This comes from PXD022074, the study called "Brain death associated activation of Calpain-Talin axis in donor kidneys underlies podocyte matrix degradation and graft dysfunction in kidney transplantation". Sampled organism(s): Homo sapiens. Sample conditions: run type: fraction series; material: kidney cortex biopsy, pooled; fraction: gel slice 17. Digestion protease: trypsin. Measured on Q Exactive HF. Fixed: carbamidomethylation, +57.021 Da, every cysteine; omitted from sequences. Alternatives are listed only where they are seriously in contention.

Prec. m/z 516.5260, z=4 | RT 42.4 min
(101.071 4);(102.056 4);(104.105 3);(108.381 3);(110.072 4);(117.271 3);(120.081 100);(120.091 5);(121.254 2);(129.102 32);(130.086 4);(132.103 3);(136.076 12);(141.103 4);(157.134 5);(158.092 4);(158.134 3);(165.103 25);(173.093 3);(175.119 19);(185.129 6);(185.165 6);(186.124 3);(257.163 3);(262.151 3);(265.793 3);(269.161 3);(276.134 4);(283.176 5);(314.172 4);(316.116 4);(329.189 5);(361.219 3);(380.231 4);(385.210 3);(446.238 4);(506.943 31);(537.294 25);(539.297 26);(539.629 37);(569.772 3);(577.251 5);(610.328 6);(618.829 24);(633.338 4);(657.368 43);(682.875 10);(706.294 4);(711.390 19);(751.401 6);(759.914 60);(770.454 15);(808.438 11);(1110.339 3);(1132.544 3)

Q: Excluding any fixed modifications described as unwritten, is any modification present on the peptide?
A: Nope.

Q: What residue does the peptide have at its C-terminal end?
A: Arginine [R].

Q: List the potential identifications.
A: FQTAPPGKYPNGFRDVLR - secure

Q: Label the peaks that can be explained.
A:
mz,ion
120.08,imm F
759.91,y13++
539.63,y14+++ M+1
506.94,y13+++
539.30,y14+++
537.29,y9++
618.83,y10++
711.39,y12++
175.12,y1
136.08,imm Y
808.44,y14++
682.88,y11++
751.40,y13-NH3++
283.18,PGK internal
276.13,b2
158.09,y1-NH3
101.07,imm Q
380.23,PPGK internal
446.24,PGKY internal
269.16,y6+++
186.12,GK internal
173.09,TA internal

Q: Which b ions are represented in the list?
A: b2.

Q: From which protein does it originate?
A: Mitochondrial carnitine/acylcarnitine carrier protein (SLC25A20, O43772), residues 237 to 254.

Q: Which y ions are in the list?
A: y1, y6, y9, y10, y11, y12, y13 and y14.

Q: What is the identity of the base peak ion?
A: m/z 120.081 is assigned as imm F, that is, the immonium ion of phenylalanine.